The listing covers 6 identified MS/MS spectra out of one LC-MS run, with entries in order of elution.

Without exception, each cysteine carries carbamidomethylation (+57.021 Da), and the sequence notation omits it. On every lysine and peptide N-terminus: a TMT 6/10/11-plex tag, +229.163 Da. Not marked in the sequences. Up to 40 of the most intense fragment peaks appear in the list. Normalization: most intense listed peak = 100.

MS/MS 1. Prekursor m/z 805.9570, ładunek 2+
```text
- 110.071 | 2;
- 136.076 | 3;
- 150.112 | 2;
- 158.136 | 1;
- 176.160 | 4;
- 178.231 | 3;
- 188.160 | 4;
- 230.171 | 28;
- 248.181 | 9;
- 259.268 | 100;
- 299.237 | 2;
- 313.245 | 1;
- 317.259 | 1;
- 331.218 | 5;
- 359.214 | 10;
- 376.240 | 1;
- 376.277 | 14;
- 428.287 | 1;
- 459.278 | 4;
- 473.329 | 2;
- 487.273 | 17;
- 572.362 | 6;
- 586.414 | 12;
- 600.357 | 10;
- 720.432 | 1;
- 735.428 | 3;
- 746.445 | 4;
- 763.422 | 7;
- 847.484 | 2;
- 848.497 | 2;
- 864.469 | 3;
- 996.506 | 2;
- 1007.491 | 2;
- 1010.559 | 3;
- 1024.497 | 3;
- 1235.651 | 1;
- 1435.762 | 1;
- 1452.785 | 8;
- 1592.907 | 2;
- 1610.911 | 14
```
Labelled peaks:
mz,ion
136.076,imm(Y)
230.171,cleaved tag
331.218,a1
359.214,b1
376.277,y1
459.278,a2
487.273,b2
572.362,a3
586.414,y3
600.357,b3
735.428,a4
746.445,y4
763.422,b4
864.469,b5
996.506,a6
1010.559,y6
1024.497,b6
First choice: EQLYTCPLK isolated at M+1
Reliability: 99%
Monoisotopic mass: 1608.8951 Da

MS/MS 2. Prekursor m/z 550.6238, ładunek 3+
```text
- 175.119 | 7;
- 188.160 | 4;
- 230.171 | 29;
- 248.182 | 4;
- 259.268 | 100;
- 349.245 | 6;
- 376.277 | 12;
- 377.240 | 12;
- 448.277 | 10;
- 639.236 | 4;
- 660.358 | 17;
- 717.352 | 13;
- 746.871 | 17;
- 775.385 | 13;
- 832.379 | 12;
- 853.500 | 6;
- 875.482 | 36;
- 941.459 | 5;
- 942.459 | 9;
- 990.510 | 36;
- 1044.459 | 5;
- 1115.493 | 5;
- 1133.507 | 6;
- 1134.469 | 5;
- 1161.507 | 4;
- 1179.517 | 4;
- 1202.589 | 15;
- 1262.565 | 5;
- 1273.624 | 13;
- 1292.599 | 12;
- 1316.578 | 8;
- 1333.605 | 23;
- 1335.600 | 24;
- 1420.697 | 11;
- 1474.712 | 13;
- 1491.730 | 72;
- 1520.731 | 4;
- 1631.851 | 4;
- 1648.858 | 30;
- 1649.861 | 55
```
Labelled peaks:
mz,ion
230.171,cleaved tag
349.245,a1
376.277,y1
377.240,b1
448.277,b2
660.358,b4
853.500,y5
990.510,y6
1133.507,a8
1161.507,b8
1202.589,y8
1273.624,y9
1649.861,precursor
First choice: FAPDDNYSIK + a sodium ion in place of a proton (+21.982 Da) (site open)
Reliability: 90%

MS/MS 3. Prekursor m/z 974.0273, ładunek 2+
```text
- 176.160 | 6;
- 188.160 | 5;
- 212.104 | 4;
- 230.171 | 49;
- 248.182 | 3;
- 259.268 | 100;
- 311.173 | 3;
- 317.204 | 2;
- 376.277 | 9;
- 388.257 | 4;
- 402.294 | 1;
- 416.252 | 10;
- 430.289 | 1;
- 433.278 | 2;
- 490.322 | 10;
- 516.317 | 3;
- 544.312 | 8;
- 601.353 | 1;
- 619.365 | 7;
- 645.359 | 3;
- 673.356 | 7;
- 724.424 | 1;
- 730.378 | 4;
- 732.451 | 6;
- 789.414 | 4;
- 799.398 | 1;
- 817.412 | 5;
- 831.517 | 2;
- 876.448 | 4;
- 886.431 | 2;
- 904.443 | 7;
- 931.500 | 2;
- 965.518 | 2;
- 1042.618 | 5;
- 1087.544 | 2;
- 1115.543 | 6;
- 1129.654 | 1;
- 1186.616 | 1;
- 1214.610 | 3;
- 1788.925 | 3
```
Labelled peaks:
mz,ion
230.171,cleaved tag
311.173,PNV internal
376.277,y1
388.257,a1
416.252,b1
490.322,y2
516.317,a2
544.312,b2
601.353,y3-H2O
619.365,y3
645.359,a3
673.356,b3
730.378,b4
732.451,y4
789.414,a5
799.398,b5-H2O
817.412,b5
831.517,y5
876.448,a6
886.431,b6-H2O
904.443,b6
1042.618,y7
1087.544,a8
1115.543,b8
1129.654,y8
1186.616,a9
1214.610,b9
First choice: WQEGSSPNVLENK isolated at M+1
Reliability: 99%
Monoisotopic mass: 1945.0311 Da

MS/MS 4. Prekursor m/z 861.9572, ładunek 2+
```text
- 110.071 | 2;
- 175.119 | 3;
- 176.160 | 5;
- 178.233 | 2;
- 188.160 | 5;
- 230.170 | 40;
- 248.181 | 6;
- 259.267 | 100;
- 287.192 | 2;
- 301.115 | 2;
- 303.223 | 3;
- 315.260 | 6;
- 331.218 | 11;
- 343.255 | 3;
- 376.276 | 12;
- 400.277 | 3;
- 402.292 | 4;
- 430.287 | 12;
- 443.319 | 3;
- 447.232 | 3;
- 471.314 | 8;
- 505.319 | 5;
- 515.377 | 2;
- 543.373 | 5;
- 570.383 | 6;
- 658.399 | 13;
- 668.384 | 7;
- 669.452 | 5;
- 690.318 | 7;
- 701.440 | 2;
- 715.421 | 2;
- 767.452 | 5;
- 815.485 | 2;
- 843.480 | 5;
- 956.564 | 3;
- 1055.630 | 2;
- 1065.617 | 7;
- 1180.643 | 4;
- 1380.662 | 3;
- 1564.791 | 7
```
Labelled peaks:
mz,ion
175.119,y1
230.170,cleaved tag
315.260,a1
343.255,b1
400.277,b2
443.319,a3
447.232,y4
471.314,b3
570.383,b4
669.452,b5
690.318,y6
First choice: IGAVVFTDNEASNR isolated at M+1
Reliability: 90%
Monoisotopic mass: 1720.8947 Da

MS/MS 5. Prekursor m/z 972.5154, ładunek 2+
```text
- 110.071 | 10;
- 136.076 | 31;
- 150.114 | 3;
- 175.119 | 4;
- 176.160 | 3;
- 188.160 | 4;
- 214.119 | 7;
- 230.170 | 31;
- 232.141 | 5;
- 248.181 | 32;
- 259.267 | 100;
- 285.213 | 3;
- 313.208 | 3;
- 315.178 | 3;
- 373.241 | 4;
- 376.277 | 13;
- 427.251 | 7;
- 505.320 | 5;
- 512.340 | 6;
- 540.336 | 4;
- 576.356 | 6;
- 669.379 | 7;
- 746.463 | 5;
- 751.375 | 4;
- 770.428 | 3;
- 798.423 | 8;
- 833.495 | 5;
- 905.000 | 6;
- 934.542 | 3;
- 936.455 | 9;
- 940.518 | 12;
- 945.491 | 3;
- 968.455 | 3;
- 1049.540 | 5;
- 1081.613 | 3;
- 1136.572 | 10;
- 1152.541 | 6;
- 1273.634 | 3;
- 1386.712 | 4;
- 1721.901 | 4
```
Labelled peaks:
mz,ion
230.170,cleaved tag
376.277,y1
427.251,b2-CH4SO
505.320,y2
540.336,b3-CH4SO
576.356,y3
669.379,b4-CH4SO
746.463,y5
798.423,b5-CH4SO
833.495,y6
934.542,y7
945.491,b6-CH4SO
1081.613,y8
First choice: M(ox)NIEEFTSGLAEK isolated at M+1
Reliability: 90%
Monoisotopic mass: 1942.0123 Da

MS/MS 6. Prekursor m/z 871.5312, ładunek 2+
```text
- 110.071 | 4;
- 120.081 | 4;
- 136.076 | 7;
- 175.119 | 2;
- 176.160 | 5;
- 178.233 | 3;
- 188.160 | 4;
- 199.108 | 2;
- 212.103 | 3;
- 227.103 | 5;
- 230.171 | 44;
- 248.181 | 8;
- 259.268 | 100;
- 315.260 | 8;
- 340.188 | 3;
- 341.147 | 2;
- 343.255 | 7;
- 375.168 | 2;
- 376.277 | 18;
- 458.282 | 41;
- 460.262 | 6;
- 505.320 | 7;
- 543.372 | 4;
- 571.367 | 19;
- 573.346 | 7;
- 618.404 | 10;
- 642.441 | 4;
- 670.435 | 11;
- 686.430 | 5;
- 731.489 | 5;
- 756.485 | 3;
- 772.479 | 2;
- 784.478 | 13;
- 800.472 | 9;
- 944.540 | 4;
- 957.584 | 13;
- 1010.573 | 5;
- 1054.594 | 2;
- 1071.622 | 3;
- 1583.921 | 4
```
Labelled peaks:
mz,ion
199.108,PE-CO internal
212.103,NP internal
227.103,PE internal
230.171,cleaved tag
315.260,a1
340.188,PEI internal
341.147,NPE internal
343.255,b1
376.277,y1
458.282,b2
505.320,y2
543.372,a3
571.367,b3
618.404,y3
642.441,a4
670.435,b4
731.489,y4
756.485,a5
784.478,b5
957.584,y6
1010.573,b7
1054.594,y7-NH3
1071.622,y7
First choice: IDLVNPEILEK isolated at M+1
Reliability: 99%
Monoisotopic mass: 1740.0439 Da

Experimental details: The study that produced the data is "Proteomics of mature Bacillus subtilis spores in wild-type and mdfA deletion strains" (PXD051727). Material from Bacillus subtilis PY79 was analysed. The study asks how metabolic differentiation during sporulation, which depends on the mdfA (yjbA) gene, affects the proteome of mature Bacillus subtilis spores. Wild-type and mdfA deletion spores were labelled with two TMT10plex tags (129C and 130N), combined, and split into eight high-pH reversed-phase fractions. Recorded for this sample: strain: PY79; material: mature spores; extract: high pH reversed-phase peptide fraction; fraction: 4. Protein cleavage by trypsin. The data come from Orbitrap Fusion.